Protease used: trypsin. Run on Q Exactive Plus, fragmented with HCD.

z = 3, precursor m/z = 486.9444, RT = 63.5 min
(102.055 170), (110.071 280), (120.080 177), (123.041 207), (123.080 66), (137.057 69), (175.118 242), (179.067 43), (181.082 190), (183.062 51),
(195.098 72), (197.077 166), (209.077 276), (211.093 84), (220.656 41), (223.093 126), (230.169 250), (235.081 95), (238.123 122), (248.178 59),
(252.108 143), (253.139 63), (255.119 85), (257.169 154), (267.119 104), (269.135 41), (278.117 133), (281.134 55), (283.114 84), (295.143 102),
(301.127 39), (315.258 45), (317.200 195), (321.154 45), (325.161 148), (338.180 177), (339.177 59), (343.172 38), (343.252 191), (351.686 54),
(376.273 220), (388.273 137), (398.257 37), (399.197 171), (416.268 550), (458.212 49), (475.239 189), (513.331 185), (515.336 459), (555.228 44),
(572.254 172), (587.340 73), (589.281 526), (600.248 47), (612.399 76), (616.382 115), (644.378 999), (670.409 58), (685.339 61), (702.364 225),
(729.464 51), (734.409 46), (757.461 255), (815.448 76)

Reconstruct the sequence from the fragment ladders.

With a charge of 3+, the precursor at m/z 486.9444 amounts to 1457.811 Da as a neutral molecule.

y-ion series, C-terminus onward, starting at 19.018 (water plus a proton):
y1 175.118: +156.100 = R
y2 338.180: +163.062 = Y
y3 475.239: +137.059 = H
y4 589.281: +114.042 = N
y5 702.364: +113.083 = L/I
y6 815.448: +113.084 = L/I
Difference between MH+ and the last y ion: 643.37 = unidentified residues

b series from the N-terminal end, starting value H+ (1.007):
b1 317.200: +316.193 = S with the terminal +229.16
b2 416.268: +99.068 = V
b3 515.336: +99.068 = V
b4 644.378: +129.042 = E
b5 757.461: +113.083 = L/I

The matched peptide reads (tmt)-SVVELINHYR and has a calculated mass of 1457.819 Da. These steps cannot tell L from I.

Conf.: high, 99%
Fragment assignments: 175.118 y1, 338.180 y2, 475.239 y3, 238.123 y3^2, 589.281 y4, 295.143 y4^2, 702.364 y5, 351.686 y5^2, 815.448 y6, 317.200 b1, 416.268 b2, 515.336 b3, 644.378 b4, 757.461 b5, 321.154 y2-NH3, 458.212 y3-NH3, 572.254 y4-NH3, 685.339 y5-NH3, 343.172 y5-NH3^2, 398.257 b2-H2O, 388.273 a2, 616.382 a4, 729.464 a5, 252.108 int(NH), 301.127 int(HY), 102.055 immonium E, 110.071 immonium H, 230.169 tag ion